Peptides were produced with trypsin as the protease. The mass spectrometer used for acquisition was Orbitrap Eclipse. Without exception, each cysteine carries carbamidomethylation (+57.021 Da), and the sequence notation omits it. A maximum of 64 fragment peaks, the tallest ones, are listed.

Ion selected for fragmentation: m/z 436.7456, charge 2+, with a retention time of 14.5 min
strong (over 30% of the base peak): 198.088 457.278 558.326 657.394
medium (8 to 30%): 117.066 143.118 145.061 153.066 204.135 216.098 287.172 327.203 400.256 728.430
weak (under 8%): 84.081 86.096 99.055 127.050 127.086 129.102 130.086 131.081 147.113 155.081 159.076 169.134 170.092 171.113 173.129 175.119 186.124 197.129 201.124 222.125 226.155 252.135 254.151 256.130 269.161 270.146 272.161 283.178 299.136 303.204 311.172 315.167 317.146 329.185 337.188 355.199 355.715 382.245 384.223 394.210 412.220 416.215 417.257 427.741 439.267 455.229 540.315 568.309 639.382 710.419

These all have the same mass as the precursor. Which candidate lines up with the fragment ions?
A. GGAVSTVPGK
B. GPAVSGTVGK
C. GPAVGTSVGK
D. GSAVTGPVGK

Answer: D, GSAVTGPVGK.

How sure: near certain
Ions assigned: y1 at 147.113; y2 at 204.135; y3 at 303.204; y4 at 400.256; y5 at 457.278; y6 at 558.326; y7 at 657.394; y8 at 728.430; b2 at 145.061; b3 at 216.098; b4 at 315.167; b5 at 416.215; y1-H2O at 129.102; y1-NH3 at 130.086; y2-H2O at 186.124; y4-H2O at 382.245; y6-H2O at 540.315; y7-H2O at 639.382; y8-H2O at 710.419; y8-H2O++ at 355.715; b2-H2O at 127.050; b3-H2O at 198.088; b6-H2O at 455.229; a2 at 117.066; a4 at 287.172; parent-H2O++ at 427.741; internal GP-CO at 127.086; internal SA-CO at 131.081; internal AV-CO at 143.118; internal GP at 155.081; internal SA at 159.076; internal PV-CO at 169.134; internal AV at 171.113; internal VT-CO at 173.129; internal PV at 197.129; internal VT at 201.124; internal GPV at 254.151; internal TGP at 256.130; internal AVT at 272.161; internal GPVG at 311.172; internal AVTG at 329.185; internal VTGP at 355.199; immonium K-NH3 at 84.081